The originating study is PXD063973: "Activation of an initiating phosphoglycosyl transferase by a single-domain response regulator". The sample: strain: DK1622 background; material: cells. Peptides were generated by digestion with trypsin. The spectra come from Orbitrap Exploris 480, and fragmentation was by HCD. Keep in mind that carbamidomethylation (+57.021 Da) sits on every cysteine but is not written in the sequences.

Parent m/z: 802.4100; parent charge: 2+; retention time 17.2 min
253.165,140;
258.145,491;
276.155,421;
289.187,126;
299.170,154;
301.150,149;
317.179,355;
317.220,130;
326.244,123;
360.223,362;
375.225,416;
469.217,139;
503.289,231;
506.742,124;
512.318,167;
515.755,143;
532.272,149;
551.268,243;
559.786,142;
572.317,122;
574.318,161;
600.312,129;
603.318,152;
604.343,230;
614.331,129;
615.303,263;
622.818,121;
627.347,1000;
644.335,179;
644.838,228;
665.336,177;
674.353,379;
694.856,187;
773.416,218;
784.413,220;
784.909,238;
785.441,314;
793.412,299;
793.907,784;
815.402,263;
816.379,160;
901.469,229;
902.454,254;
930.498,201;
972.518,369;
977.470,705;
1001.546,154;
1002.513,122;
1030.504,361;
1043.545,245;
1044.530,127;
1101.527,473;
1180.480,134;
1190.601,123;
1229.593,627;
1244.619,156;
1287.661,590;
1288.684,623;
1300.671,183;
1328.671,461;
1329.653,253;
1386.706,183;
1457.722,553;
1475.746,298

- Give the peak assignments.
  253.17 -> b2-NH3, 258.15 -> y2-H2O, 276.16 -> y2, 299.17 -> AQV internal, 375.23 -> y3, 503.29 -> y4, 506.74 -> b9-H2O²⁺, 512.32 -> b4, 515.76 -> b9²⁺, 551.27 -> b10²⁺, 574.32 -> y5, 615.30 -> b11²⁺, 627.35 -> b5, 793.41 -> precursor-H2O²⁺, 793.91 -> precursor-NH3²⁺, 815.40 -> b7, 902.45 -> b8, 977.47 -> y9, 1030.50 -> b9, 1101.53 -> b10, 1229.59 -> b11, 1300.67 -> a12, 1328.67 -> b12, 1457.72 -> b13

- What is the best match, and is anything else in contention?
  LRIEDGMSQAQVEK - 99%
Probably co-isolated: KSTPFAAQVAAGDAAAK, 2+, precursor 802.43. Ions: 289.19 -> y3, 360.22 -> y4, 532.27 -> y6, 674.35 -> y8, 773.42 -> y9, 901.47 -> y10, 972.52 -> y11, 1001.55 -> b10, 1043.55 -> y12, 1386.71 -> b15, 1475.75 -> y16